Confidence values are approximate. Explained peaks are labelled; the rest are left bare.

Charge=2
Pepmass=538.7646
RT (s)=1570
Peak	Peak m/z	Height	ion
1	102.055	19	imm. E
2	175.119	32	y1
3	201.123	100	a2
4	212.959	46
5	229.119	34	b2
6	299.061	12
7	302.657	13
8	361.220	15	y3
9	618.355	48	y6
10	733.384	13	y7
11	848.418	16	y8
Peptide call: VEDDGTVSVR (almost certain, 99%)
Elemental formula: C43H73N13O19
Bond coverage: 5 of 9
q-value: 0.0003
Residues the ladder does not order: V1-E2, G5-V7, S8-V9

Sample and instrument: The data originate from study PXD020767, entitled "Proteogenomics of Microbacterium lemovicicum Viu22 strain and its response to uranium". The sample is from Microbacterium sp. LEw-1055. Experimental condition: strain: Viu22. For digestion, trypsin was used. Spectra from Q Exactive HF.